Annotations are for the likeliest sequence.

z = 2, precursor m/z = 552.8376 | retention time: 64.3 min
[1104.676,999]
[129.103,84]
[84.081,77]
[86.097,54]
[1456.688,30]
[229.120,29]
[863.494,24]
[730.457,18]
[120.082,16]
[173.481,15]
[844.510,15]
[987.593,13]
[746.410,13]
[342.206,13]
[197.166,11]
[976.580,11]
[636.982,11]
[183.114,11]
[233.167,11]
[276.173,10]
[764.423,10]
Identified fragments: 84.081 = imm K-17, 86.097 = imm L/I, 120.082 = imm F, 229.120 = y2-18, 730.457 = b6, 746.410 = y6-18, 764.423 = y6, 863.494 = y7, 976.580 = y8, 987.593 = b8, 1104.676 = precursor
Top hit: KIVELFKEV [good, 90%]
Calculated mass: 1103.6590 Da | Error: +1.4 ppm | Cleavages seen: 5 of 8 | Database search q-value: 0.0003 | From protein: Probable E3 ubiquitin-protein ligase HERC4 (HERC4, Q5GLZ8) | Taxon: Homo sapiens | Observed mass: 1103.661 Da | Order not fixed by the main ion series: E4-F6, K7-E8

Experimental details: Organism of origin: Homo sapiens. Conditions of this sample: run type: fraction series; strain: SK-N-MC expressing HLA-A*02:01; material: cells; health: Ewing sarcoma; treatment: untreated; extract: HLA class I peptides (bb7.2 immunoprecipitation); fraction: 5. The peptides were not produced by a protease digestion step. Data acquired on Orbitrap Fusion.